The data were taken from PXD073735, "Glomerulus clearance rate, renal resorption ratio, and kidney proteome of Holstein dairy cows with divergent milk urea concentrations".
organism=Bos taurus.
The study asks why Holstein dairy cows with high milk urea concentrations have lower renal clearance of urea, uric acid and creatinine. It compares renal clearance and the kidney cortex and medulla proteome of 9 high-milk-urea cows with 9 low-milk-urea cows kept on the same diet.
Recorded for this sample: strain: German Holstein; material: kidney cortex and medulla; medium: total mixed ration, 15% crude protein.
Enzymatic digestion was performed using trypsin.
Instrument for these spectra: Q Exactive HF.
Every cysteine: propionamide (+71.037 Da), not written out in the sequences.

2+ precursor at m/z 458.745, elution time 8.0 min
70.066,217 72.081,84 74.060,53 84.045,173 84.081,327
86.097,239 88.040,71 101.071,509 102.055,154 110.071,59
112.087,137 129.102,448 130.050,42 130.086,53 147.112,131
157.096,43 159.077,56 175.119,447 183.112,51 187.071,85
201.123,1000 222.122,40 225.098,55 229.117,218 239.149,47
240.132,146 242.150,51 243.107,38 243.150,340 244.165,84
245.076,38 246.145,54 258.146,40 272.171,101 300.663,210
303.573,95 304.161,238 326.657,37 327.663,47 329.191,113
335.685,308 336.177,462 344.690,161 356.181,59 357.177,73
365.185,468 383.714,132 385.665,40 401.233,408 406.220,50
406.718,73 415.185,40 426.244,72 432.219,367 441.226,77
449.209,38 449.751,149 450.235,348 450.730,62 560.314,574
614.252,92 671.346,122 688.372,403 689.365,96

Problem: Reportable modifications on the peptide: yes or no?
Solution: None.

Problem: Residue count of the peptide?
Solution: Residues: 7.

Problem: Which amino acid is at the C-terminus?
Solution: It is arginine (R).

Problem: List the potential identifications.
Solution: DLQKQER
Certainty: very high, 99%
Other contenders: none found

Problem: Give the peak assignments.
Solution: 175.119 y1 | 304.161 y2 | 432.219 y3 | 560.314 y4 | 688.372 y5 | 344.690 y5 2+ | 401.233 y6 2+ | 229.117 b2 | 357.177 b3 | 671.346 y5-NH3 | 335.685 y5-H2O 2+ | 336.177 y5-NH3 2+ | 88.040 a1 | 201.123 a2 | 450.235 precursor-NH3 2+ | 242.150 internal LQ | 84.045 imm E-H2O | 84.081 imm K-NH3 | 86.097 imm L/I | 101.071 imm Q | 102.055 imm E | 112.087 imm R-NH3

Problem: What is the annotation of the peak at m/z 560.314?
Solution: The peak at m/z 560.314 comes from y4, that is, the last 4 residues (KQER), charge 1+.

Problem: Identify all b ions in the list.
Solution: b2 and b3.